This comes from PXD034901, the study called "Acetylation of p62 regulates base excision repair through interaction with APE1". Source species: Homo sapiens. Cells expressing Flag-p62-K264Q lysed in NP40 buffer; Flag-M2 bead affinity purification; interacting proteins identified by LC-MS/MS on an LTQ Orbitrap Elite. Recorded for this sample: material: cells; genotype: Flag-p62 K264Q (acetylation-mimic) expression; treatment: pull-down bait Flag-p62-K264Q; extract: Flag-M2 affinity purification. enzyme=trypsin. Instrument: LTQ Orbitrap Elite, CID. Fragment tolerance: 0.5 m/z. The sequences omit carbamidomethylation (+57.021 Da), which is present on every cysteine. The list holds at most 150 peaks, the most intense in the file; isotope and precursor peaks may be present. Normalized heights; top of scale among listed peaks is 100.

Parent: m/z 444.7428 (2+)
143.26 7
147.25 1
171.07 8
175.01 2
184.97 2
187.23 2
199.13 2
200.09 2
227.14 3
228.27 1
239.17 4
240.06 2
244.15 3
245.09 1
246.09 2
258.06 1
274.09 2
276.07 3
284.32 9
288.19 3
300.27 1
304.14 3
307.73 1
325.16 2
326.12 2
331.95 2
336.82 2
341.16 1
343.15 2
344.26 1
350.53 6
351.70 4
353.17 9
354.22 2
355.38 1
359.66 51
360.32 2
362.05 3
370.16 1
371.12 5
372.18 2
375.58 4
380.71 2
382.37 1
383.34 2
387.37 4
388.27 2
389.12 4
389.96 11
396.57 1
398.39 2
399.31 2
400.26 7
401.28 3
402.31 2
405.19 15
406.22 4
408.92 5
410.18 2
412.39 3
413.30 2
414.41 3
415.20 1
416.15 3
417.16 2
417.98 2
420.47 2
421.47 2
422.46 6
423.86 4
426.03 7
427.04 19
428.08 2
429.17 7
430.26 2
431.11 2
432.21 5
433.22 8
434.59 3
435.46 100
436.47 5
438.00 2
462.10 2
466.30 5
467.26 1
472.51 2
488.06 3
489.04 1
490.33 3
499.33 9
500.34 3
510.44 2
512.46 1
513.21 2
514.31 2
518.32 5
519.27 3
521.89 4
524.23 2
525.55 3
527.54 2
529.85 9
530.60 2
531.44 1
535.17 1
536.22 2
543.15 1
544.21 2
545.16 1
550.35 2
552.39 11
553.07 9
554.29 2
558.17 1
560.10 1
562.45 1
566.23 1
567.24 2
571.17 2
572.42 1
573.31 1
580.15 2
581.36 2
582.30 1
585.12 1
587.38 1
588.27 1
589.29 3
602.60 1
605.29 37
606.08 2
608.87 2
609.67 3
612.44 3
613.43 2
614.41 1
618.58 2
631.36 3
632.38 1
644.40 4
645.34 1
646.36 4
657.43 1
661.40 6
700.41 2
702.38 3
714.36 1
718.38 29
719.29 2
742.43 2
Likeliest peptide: EQLETLR
Match probability: 75%
Also possible: anything else - 25%
Precursor neutral mass: 887.471 Da
Peaks accounted for: 175.01 is y1 | 288.19 is y2 | 353.17 is b3-H2O | 389.12 is y3 | 435.46 is prec-H2O++ | 518.32 is y4 | 631.36 is y5 | 632.38 is y5 iso1